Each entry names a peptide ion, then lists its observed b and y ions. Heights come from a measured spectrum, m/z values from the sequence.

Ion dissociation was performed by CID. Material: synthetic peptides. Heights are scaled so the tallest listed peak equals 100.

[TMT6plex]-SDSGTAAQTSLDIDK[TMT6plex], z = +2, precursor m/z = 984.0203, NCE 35
317.202 [6] <b1>, 376.276 [100] <y1>
432.229 [51] <b2>, 491.303 [23] <y2>
519.261 [9] <b3>, 576.283 [9] <b4>
604.387 [95] <y3>, 677.330 [23] <b5>
719.414 [35] <y4>, 748.367 [38] <b6>
819.405 [42] <b7>, 832.498 [17] <y5>
919.530 [39] <y6>, 947.463 [44] <b8>
1020.577 [41] <y7>, 1048.511 [17] <b9>
1135.543 [12] <b10>, 1148.636 [14] <y8>
1219.673 [32] <y9>, 1248.627 [13] <b11>
1290.710 [20] <y10>, 1363.654 [96] <b12>
1391.758 [6] <y11>, 1448.779 [10] <y12>
1476.738 [14] <b13>, 1535.811 [36] <y13>
1591.765 [68] <b14>, 1650.838 [5] <y14>

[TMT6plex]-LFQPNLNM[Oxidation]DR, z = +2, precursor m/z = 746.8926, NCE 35
343.254 [2] <b1>, 490.323 [2] <b2>
618.381 [5] <b3>, 715.434 [100] <b4>
875.404 [3] <y7>, 1150.531 [2] <y9>
1318.666 [2] <b9>

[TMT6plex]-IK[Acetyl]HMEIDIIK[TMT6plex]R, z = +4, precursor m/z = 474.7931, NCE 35
175.119 [3] <y1>, 261.158 [2] <b4 3+>
323.234 [2] <y3 2+>, 325.713 [53] <b3 2+>
343.254 [4] <b1>, 379.776 [87] <y4 2+>
380.209 [41] <b7 3+>, 391.233 [14] <b4 2+>
416.251 [9] <y8 3+>, 437.290 [9] <y5 2+>
455.755 [20] <b5 2+>, 461.938 [9] <y9 3+>
493.832 [27] <y6 2+>, 512.297 [7] <b6 2+>
513.360 [25] <b2>, 518.639 [3] <y10 3+>
558.353 [87] <y7 2+>, 569.810 [72] <b7 2+>
574.684 [8] <b10 3+>, 623.873 [100] <y8 2+>
626.352 [5] <b8 2+>, 650.419 [21] <b3>
692.403 [11] <y9 2+>

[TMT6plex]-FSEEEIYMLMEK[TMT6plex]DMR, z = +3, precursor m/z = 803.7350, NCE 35
306.159 [19] <y2>, 377.239 [2] <b1>
389.726 [1] <y4 2+>, 519.767 [1] <y6 2+>
576.309 [2] <y7 2+>, 593.313 [3] <b3>
722.356 [5] <b4>, 723.361 [2] <y9 2+>
778.444 [3] <y4>, 779.903 [3] <y10 2+>
844.425 [2] <y11 2+>, 851.398 [7] <b5>
907.487 [2] <y5>, 908.946 [3] <y12 2+>
964.482 [8] <b6>, 973.467 [1] <y13 2+>
995.009 [4] <b12 2+>, 1016.983 [4] <y14 2+>
1038.527 [3] <y6>, 1052.523 [100] <b13 2+>
1118.043 [6] <b14 2+>, 1127.546 [31] <b7>
1151.611 [2] <y7>, 1258.586 [2] <b8>
1282.652 [1] <y8>

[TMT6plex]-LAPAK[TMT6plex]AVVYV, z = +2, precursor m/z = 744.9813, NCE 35
281.150 [1] <y2>, 343.254 [22] <b1>
414.291 [28] <b2>, 470.323 [15] <b5 2+>
505.842 [43] <b6 2+>, 555.376 [76] <b7 2+>
582.381 [3] <b4>, 604.910 [100] <b8 2+>
686.442 [98] <b9 2+>, 907.581 [3] <y6>
939.639 [2] <b5>, 978.619 [1] <y7>
1010.676 [2] <b6>, 1075.671 [34] <y8>
1109.745 [4] <b7>, 1146.708 [16] <y9>
1208.813 [3] <b8>

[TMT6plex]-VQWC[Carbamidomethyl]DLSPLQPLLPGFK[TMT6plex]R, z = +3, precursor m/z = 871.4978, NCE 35
329.239 [7] <b1>, 340.226 [2] <y3 2+>
417.263 [12] <y5 2+>, 457.297 [15] <b2>
473.805 [3] <y6 2+>, 530.347 [1] <y7 2+>
532.377 [2] <y2>, 578.874 [29] <y8 2+>
642.903 [6] <y9 2+>, 643.377 [14] <b3>
679.445 [2] <y3>, 699.445 [2] <y10 2+>
736.467 [6] <y4>, 747.972 [30] <y11 2+>
791.488 [16] <y12 2+>, 803.407 [10] <b4>
833.519 [77] <y5>, 848.030 [45] <y13 2+>
905.543 [7] <y14 2+>, 918.434 [52] <b5>
946.604 [13] <y6>, 985.558 [12] <y15 2+>
1031.518 [25] <b6>, 1059.688 [8] <y7>
1078.598 [15] <y16 2+>, 1118.550 [73] <b7>
1142.627 [16] <y17 2+>, 1156.740 [100] <y8>
1219.687 [9] <b17 2+>, 1284.799 [7] <y9>
1328.687 [12] <b9>, 1397.883 [2] <y10>
1456.746 [17] <b10>, 1494.936 [7] <y11>
1581.968 [2] <y12>, 1666.882 [1] <b12>
1779.967 [3] <b13>

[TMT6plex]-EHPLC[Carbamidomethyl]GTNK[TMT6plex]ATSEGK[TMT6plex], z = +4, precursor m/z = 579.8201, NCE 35
248.639 [4] <b2 2+>, 297.166 [5] <b3 2+>
353.708 [9] <b4 2+>, 359.213 [7] <b1>
376.276 [3] <y1>, 431.591 [1] <y8 3+>
433.297 [23] <y2>, 462.234 [3] <b6 2+>
465.273 [1] <y9 3+>, 496.272 [75] <b2>
499.275 [19] <b9 3+>, 512.758 [2] <b7 2+>
522.954 [22] <b10 3+>, 537.624 [6] <y11 3+>
556.636 [13] <b11 3+>, 562.340 [13] <y3>
569.779 [4] <b8 2+>, 589.861 [8] <y7 2+>
593.324 [1] <b3>, 607.670 [50] <y13 3+>
628.661 [5] <b13 3+>, 646.882 [16] <y8 2+>
649.372 [17] <y4>, 653.356 [2] <y14 3+>
697.406 [8] <y9 2+>, 706.409 [7] <b4>
725.917 [40] <y10 2+>, 748.408 [1] <b9 2+>
750.419 [12] <y5>, 783.927 [3] <b10 2+>
805.932 [100] <y11 2+>, 821.457 [7] <y6>
834.451 [2] <b11 2+>, 862.474 [5] <y12 2+>

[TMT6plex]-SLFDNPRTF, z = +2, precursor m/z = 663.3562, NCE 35
317.202 [5] <b1>, 423.235 [1] <y3>
430.286 [4] <b2>, 520.288 [10] <y4>
530.293 [17] <b7 2+>, 577.355 [5] <b3>
580.817 [7] <b8 2+>, 634.331 [88] <y5>
692.382 [100] <b4>, 749.358 [3] <y6>
806.425 [18] <b5>, 896.426 [5] <y7>
1009.510 [5] <y8>

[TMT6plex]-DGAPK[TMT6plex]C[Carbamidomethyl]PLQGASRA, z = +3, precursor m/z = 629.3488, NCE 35
333.188 [3] <y3>, 345.197 [24] <b1>
402.219 [8] <b2>, 461.247 [11] <y5>
464.287 [21] <b5 2+>, 473.256 [21] <b3>
544.302 [50] <b6 2+>, 589.305 [13] <y6>
592.829 [5] <b7 2+>, 649.371 [29] <b8 2+>
707.395 [53] <y11 2+>, 713.400 [39] <b9 2+>
741.911 [18] <b10 2+>, 742.914 [13] <y12 2+>
771.425 [100] <y13 2+>, 777.429 [11] <b11 2+>
799.442 [26] <y8>, 820.945 [18] <b12 2+>
959.473 [8] <y9>

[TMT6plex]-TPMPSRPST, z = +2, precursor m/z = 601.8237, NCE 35
230.629 [19] <y4 2+>, 304.150 [6] <y3>
331.218 [40] <b1>, 428.271 [2] <b2>
436.718 [7] <y8 2+>, 450.252 [43] <b6 2+>
498.779 [1] <b7 2+>, 542.295 [14] <b8 2+>
547.283 [1] <y5>, 559.311 [19] <b3>
644.336 [12] <y6>, 743.396 [4] <b5>
775.377 [2] <y7>, 872.429 [100] <y8>
899.497 [3] <b6>

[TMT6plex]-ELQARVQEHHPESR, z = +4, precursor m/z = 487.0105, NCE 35
175.119 [3] <y1>, 244.627 [7] <y4 2+>
262.151 [25] <y2>, 313.156 [14] <y5 2+>
340.493 [1] <y8 3+>, 359.213 [2] <b1>
373.516 [2] <y9 3+>, 381.686 [16] <y6 2+>
391.194 [3] <y3>, 414.250 [1] <b5 2+>
425.550 [2] <y10 3+>, 440.912 [6] <b9 3+>
446.207 [1] <y7 2+>, 449.229 [2] <y11 3+>
463.785 [3] <b6 2+>, 472.297 [17] <b2>
518.949 [1] <b11 3+>, 527.814 [2] <b7 2+>
529.610 [5] <y13 3+>, 559.771 [3] <y9 2+>
561.964 [11] <b12 3+>, 590.974 [2] <b13 3+>
592.335 [27] <b8 2+>, 600.355 [2] <b3>
625.305 [4] <y5>, 660.865 [100] <b9 2+>
729.394 [11] <b10 2+>